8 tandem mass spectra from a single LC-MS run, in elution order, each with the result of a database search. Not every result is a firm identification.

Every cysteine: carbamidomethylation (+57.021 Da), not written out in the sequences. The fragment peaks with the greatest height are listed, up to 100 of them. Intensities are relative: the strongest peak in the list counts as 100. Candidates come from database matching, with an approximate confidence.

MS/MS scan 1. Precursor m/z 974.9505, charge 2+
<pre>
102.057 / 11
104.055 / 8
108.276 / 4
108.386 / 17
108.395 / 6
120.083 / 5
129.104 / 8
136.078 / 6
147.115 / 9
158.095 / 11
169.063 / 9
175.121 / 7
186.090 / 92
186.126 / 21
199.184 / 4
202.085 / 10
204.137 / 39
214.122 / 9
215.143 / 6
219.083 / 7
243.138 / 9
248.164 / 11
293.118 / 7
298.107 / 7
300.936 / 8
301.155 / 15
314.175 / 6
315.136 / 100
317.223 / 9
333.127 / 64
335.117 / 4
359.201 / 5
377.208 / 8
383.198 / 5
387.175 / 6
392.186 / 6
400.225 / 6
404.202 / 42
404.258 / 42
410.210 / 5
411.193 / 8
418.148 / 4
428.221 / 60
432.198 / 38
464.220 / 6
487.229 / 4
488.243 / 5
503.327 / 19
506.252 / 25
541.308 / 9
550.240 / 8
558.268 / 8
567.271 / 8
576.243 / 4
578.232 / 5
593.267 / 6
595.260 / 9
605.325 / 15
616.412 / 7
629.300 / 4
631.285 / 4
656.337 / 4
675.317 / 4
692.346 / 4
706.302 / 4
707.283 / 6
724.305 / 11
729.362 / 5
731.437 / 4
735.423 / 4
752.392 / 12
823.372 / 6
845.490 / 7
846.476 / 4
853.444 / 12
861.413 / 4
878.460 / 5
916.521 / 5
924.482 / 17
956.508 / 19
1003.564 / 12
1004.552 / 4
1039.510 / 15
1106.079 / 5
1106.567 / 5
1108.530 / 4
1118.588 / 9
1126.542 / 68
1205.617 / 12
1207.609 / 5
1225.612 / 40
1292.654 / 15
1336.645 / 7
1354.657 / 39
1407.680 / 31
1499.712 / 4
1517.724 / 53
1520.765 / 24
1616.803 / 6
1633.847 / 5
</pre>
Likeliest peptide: MSNVYEVSDATFVEETK [strong, 90%]
Cleavages seen: 15 of 16
Species: Brochothrix thermosphacta
Peaks accounted for: {"102.057": "Imm-E", "104.055": "Imm-M", "120.083": "Imm-F", "129.104": "y1-H2O", "136.078": "Imm-Y", "147.115": "y1", "219.083": "b2", "248.164": "y2", "301.155": "int. SNV", "333.127": "b3", "359.201": "y3-H2O", "377.208": "y3", "392.186": "int. VYE", "404.202": "a4", "432.198": "b4", "464.220": "int. SNVY", "488.243": "y4-H2O", "506.252": "y4", "567.271": "a5", "578.232": "b5-NH3", "595.260": "b5", "605.325": "y5", "706.302": "b6-H2O", "707.283": "b6-NH3", "724.305": "b6", "752.392": "y6", "823.372": "b7", "853.444": "y7", "924.482": "y8", "1039.510": "y9", "1108.530": "y10-H2O", "1126.542": "y10", "1207.609": "y11-H2O", "1225.612": "y11", "1336.645": "y12-H2O", "1354.657": "y12", "1499.712": "y13-H2O", "1517.724": "y13", "1616.803": "y14"}

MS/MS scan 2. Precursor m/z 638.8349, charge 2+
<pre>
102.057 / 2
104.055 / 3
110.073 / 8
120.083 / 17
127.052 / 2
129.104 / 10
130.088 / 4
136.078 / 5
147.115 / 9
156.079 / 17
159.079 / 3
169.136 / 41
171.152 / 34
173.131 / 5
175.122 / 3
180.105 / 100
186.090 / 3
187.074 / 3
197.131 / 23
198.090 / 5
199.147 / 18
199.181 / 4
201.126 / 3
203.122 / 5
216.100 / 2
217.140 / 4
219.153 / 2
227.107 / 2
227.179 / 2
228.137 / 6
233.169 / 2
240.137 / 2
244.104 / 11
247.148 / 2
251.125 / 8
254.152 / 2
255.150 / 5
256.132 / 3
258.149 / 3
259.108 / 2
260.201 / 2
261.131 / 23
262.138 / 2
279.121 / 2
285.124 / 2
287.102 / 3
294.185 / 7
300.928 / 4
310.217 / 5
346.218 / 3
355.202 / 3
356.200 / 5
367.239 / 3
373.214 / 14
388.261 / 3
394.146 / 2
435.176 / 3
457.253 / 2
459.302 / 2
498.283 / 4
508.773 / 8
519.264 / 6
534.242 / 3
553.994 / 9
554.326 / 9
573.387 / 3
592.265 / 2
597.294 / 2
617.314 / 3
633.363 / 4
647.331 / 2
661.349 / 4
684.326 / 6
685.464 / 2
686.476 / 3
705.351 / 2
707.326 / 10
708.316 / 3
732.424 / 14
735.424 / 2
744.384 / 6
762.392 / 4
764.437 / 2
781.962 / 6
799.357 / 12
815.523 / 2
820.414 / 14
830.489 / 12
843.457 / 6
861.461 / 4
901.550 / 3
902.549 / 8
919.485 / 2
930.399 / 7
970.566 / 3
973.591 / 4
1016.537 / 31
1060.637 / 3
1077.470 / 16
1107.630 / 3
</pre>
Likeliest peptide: LM[Oxidation]PVLGMYTVH [very strong, 99%]
Cleavages seen: 8 of 10
Species: Brochothrix thermosphacta
Peaks accounted for: {"104.055": "Imm-M", "110.073": "Imm-H", "136.078": "Imm-Y", "156.079": "y1", "197.131": "b2-CH4SO", "255.150": "y2", "261.131": "b2", "294.185": "b3-CH4SO", "356.200": "y3", "457.253": "b4", "508.773": "y9++", "519.264": "y4", "707.326": "y6", "820.414": "y7", "919.485": "y8", "1016.537": "y9"}

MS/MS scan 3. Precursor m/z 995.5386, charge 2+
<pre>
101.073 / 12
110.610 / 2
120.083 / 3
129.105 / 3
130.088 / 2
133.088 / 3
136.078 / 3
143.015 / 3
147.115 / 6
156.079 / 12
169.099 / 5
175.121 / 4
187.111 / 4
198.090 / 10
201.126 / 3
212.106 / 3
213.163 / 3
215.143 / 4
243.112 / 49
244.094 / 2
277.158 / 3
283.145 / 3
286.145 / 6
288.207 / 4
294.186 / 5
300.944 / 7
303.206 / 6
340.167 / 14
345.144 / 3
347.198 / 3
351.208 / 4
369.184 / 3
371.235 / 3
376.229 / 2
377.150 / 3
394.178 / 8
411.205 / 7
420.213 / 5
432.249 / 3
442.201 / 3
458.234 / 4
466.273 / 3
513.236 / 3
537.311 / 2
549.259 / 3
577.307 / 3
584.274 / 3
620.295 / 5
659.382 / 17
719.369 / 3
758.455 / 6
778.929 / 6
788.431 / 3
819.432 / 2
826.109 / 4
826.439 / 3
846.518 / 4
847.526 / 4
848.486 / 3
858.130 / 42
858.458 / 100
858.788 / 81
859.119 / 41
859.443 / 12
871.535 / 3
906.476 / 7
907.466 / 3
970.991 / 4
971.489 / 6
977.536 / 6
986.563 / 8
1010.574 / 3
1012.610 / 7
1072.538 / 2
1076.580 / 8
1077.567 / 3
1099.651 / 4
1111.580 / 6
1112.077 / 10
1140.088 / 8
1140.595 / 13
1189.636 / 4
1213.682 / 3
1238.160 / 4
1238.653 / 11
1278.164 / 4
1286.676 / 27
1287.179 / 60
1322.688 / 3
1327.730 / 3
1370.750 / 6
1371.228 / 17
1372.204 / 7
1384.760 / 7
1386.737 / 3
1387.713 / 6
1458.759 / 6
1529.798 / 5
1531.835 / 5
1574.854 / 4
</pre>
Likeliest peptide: LTDQFGNNLDLVGGLEGVK with an M+1 precursor [strong, 90%]
Cleavages seen: 14 of 18
Peaks accounted for: {"101.073": "Imm-Q", "120.083": "Imm-F", "129.105": "y1-H2O", "130.088": "y1-NH3", "147.115": "y1", "215.143": "b2", "303.206": "y3", "432.249": "y4", "458.234": "b4", "659.382": "y7", "758.455": "y8", "871.535": "y9", "986.563": "y10", "1099.651": "y11", "1213.682": "y12", "1327.730": "y13", "1384.760": "y14", "1387.713": "b13", "1531.835": "y15"}

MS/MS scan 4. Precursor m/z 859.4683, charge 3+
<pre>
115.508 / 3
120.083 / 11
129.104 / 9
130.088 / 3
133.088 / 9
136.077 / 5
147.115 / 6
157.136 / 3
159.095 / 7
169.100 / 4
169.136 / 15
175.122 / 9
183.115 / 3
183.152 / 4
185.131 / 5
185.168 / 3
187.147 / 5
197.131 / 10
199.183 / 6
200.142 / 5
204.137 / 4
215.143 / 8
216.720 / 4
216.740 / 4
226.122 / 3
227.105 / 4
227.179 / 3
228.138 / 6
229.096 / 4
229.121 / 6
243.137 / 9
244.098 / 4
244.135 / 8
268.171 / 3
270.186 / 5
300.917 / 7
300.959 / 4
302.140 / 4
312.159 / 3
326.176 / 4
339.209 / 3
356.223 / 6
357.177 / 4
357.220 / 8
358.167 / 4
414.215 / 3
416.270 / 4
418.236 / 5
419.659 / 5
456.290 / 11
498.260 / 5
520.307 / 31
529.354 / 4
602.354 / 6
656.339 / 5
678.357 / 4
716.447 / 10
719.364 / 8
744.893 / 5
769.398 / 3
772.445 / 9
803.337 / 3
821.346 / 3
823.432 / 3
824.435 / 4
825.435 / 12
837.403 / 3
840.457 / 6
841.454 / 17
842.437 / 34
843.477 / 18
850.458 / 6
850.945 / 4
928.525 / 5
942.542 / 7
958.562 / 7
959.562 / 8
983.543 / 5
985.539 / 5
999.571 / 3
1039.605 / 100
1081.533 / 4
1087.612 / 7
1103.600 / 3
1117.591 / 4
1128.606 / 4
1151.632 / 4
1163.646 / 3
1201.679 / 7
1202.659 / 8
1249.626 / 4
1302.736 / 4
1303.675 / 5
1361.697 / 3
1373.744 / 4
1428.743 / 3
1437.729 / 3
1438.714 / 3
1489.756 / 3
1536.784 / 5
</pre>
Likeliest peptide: DKIVFLSSFGDNNVPVANELIQR with an M+1 precursor [strong, 90%]
Cleavages seen: 12 of 22
Peaks accounted for: {"120.083": "Imm-F", "175.122": "y1", "226.122": "b2-H2O", "227.105": "b2-NH3", "244.135": "b2", "268.171": "int. PVA", "339.209": "b3-H2O", "356.223": "int. ELI", "357.220": "b3", "416.270": "y3", "456.290": "b4", "520.307": "y9++", "529.354": "y4", "716.447": "b6", "719.364": "b13++", "772.445": "y6", "843.477": "y7", "942.542": "y8", "1039.605": "y9", "1128.606": "b21-NH3++", "1437.729": "b13", "1536.784": "b14"}

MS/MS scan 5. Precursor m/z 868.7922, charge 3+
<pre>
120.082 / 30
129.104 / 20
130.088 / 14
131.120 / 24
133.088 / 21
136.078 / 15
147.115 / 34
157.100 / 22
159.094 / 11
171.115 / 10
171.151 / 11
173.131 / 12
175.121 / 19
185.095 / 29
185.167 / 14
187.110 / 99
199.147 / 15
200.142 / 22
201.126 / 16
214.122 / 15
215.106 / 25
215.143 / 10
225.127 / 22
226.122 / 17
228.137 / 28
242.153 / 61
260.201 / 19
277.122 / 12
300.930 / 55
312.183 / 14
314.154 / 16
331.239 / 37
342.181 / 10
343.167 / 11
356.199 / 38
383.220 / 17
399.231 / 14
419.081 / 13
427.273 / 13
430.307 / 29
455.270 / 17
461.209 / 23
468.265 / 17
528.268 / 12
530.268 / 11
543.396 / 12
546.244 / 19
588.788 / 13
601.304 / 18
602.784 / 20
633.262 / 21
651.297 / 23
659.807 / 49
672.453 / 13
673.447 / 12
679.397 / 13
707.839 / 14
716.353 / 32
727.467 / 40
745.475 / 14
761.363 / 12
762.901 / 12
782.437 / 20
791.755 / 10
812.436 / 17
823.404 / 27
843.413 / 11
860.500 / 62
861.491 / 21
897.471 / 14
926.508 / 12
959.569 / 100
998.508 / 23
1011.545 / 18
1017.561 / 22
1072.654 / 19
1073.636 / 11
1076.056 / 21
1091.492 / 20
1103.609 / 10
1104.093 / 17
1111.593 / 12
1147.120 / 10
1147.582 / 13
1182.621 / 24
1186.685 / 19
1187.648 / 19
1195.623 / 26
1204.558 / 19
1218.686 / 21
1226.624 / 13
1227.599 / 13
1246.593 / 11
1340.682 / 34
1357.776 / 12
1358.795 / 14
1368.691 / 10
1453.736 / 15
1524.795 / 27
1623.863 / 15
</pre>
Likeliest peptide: DVPSFEGDKNSELNIVDW[Oxidation]LVALK [strong, 90%]
Cleavages seen: 11 of 22
Species: Brochothrix thermosphacta
Peaks accounted for: {"120.082": "Imm-F", "129.104": "y1-H2O", "130.088": "y1-NH3", "147.115": "y1", "159.094": "Imm-W", "187.110": "a2", "215.106": "b2", "260.201": "y2", "331.239": "y3", "430.307": "y4", "461.209": "int. PSFE", "530.268": "int. IVDW[Oxidation]", "543.396": "y5", "633.262": "int. PSFEGD", "745.475": "y6", "823.404": "b15++", "860.500": "y7", "959.569": "y8", "1072.654": "y9", "1147.120": "y20++", "1195.623": "y21++"}

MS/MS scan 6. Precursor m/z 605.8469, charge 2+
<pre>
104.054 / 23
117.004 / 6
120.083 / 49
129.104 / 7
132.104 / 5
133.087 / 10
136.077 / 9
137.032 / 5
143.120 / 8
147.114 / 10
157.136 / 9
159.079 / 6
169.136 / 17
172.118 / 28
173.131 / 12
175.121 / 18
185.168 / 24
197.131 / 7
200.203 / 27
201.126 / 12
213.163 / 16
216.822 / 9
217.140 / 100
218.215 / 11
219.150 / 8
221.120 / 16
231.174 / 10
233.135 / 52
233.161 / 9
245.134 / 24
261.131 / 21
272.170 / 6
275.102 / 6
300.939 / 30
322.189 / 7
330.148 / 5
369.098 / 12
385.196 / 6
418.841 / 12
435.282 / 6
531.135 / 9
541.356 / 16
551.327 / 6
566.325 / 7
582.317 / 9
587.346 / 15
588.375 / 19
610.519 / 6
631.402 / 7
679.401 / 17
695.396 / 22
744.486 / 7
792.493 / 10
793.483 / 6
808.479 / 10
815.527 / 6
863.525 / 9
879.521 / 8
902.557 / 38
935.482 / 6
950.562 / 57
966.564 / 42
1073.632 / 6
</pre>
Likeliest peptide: MISAIIM[Oxidation]LFR [moderate, 75%]; else M[Oxidation]ISAIIMLFR [very weak, 25%]
The peaks do not settle the modification site.
Species: Brochothrix thermosphacta
Peaks accounted for, taking the likeliest candidate: {"104.054": "Imm-M", "120.083": "Imm-F", "175.121": "y1", "217.140": "a2", "245.134": "b2", "322.189": "y2", "385.196": "b4-H2O", "435.282": "y3", "582.317": "y4", "631.402": "y5-CH4SO", "695.396": "y5", "744.486": "y6-CH4SO", "808.479": "y6", "815.527": "y7-CH4SO", "879.521": "y7", "902.557": "y8-CH4SO", "966.564": "y8"}

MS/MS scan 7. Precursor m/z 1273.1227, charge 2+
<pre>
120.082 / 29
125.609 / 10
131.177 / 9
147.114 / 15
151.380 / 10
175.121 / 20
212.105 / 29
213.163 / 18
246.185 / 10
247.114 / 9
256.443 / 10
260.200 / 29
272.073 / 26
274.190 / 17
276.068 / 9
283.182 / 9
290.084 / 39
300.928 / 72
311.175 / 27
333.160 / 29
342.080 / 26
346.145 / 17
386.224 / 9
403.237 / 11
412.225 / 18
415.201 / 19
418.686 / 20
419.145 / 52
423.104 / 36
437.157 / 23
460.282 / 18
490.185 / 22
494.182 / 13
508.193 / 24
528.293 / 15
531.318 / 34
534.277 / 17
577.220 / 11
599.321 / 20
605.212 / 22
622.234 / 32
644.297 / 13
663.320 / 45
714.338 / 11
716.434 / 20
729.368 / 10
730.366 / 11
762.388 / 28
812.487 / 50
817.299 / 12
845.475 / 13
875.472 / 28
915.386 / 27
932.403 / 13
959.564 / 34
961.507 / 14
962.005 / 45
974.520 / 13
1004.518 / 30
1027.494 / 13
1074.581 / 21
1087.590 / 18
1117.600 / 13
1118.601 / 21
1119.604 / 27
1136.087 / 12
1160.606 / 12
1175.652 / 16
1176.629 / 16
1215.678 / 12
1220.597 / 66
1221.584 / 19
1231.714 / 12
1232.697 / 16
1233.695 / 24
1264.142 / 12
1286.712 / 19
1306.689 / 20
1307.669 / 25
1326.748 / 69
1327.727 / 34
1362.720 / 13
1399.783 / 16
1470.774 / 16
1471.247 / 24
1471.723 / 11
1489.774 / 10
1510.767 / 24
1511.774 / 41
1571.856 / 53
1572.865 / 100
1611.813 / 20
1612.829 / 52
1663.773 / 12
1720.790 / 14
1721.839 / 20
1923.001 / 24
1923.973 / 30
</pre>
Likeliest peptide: ECFANPNVTGFMTDFPALAAEIK with an M+2 precursor [very strong, 98%]
Cleavages seen: 15 of 22
Peaks accounted for: {"120.082": "Imm-F", "147.114": "y1", "260.200": "y2", "272.073": "b2-H2O", "290.084": "b2", "311.175": "int. PNV", "333.160": "int. FAN", "412.225": "int. PNVT", "419.145": "b3-H2O", "437.157": "b3", "460.282": "y4", "490.185": "b4-H2O", "508.193": "b4", "531.318": "y5", "605.212": "b5-NH3", "622.234": "b5", "812.487": "y8", "915.386": "b8-NH3", "932.403": "b8", "959.564": "y9", "961.507": "y18++", "962.005": "y18++ 13C", "1074.581": "y10", "1175.652": "y11", "1306.689": "y12", "1510.767": "y14", "1511.774": "y14 13C", "1611.813": "y15", "1612.829": "y15 13C"}

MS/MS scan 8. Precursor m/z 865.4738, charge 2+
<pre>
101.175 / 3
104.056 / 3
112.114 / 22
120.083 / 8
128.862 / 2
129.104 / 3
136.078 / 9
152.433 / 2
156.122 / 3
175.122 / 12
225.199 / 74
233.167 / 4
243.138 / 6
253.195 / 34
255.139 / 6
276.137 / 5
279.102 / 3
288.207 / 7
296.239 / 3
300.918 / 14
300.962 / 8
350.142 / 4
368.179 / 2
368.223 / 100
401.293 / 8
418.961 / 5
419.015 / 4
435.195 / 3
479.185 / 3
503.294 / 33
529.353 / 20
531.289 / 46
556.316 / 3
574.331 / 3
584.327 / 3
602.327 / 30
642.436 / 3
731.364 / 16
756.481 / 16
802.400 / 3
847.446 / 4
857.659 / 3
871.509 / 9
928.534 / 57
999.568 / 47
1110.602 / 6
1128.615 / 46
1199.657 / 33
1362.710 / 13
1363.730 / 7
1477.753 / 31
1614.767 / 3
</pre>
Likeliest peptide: [Delta:H(2)C(2)]-LLDYAEAGDNIGALLR [strong, 90%]
Cleavages seen: 13 of 15
Species: Brochothrix thermosphacta
Peaks accounted for: {"112.114": "a1", "136.078": "Imm-Y", "175.122": "y1", "225.199": "a2", "253.195": "b2", "279.102": "int. DY", "288.207": "y2", "350.142": "int. DYA", "368.223": "b3", "401.293": "y3", "435.195": "int. YAEA", "479.185": "int. DYAE", "503.294": "a4", "529.353": "y5", "531.289": "b4", "574.331": "a5", "602.327": "b5", "642.436": "y6", "731.364": "b6", "756.481": "y7", "802.400": "b7", "871.509": "y8", "928.534": "y9", "999.568": "y10", "1110.602": "y11-H2O", "1128.615": "y11", "1199.657": "y12", "1362.710": "y13", "1477.753": "y14"}

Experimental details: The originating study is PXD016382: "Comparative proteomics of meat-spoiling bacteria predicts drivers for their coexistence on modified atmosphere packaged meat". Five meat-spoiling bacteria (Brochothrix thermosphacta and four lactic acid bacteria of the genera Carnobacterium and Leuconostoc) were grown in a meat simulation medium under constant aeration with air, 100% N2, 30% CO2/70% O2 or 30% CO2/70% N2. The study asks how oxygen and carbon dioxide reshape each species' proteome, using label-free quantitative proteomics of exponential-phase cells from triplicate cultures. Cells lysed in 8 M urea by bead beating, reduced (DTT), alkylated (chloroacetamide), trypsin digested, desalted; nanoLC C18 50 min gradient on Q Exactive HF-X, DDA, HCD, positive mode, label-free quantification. Sample conditions: material: bacterial cells; medium: meat simulation medium; time: exponential growth phase. The proteins had been digested by trypsin. Spectra were acquired by HCD fragmentation; the instrument was Q Exactive HF-X.